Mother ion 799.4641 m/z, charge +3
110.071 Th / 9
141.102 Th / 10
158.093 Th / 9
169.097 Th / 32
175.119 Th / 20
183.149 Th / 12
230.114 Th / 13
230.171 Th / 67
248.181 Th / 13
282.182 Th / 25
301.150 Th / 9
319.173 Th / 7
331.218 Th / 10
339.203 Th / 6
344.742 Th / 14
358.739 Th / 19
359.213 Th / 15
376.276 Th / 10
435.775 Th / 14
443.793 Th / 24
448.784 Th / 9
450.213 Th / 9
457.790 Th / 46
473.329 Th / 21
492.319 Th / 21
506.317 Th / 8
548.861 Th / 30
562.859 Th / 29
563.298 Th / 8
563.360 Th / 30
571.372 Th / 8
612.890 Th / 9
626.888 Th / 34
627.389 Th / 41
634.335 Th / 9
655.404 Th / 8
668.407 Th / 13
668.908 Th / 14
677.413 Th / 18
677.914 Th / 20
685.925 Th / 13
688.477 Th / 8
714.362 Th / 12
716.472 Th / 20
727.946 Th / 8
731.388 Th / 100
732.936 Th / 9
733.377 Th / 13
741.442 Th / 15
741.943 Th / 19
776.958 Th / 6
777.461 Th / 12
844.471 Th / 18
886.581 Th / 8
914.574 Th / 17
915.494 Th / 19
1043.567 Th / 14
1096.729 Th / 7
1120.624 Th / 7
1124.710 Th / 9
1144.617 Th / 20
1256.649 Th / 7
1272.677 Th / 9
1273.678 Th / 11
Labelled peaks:
internal PA-CO 141.102
y1-NH3 158.093
internal PA 169.097
y1 175.119
internal QT 230.114
intact tag 230.171
internal AIP 282.182
internal TQA 301.150
y3 319.173
a1 331.218
internal PIQ 339.203
b2++ 358.739
b1 359.213
b4-H2O++ 448.784
y4 450.213
b4++ 457.790
b5++ 506.317
b6++ 562.859
y5 563.298
b6++ 13C 563.360
b7++ 626.888
b7++ 13C 627.389
y6 634.335
b8-H2O++ 668.407
b8-H2O++ 13C 668.908
b8++ 677.413
b8++ 13C 677.914
a2 688.477
y7-NH3 714.362
b2 716.472
y7 731.388
b9++ 741.442
b9++ 13C 741.943
b10++ 776.958
y8 844.471
a4 886.581
b4 914.574
y10 1043.567
b6 1124.710
y11 1144.617
y12 1272.677
y12 13C 1273.678
First choice: (tmt)-EK(tmt)PTPIQTQAIPAIMSGR, probability 0.99
Mods: a TMT 6/10/11-plex tag on the N-terminus and a TMT 6/10/11-plex tag on K2; Molecular formula: C100[13C]8H184N26[15N]2O30S; Calculated monoisotopic mass: 2395.3663 Da; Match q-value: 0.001; Measured neutral mass: 2395.370 Da; Order not shown by the fragments: P3-T4, S16-G17

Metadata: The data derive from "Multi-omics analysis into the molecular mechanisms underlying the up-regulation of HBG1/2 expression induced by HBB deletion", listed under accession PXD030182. Source species: Homo sapiens. Recorded for this sample: strain: HUDEP2; material: cells; mixed conditions: wild type and HBB knockout. Enzymatic digestion was performed using trypsin. Fragmentation was carried out by HCD, with LTQ Orbitrap as the instrument.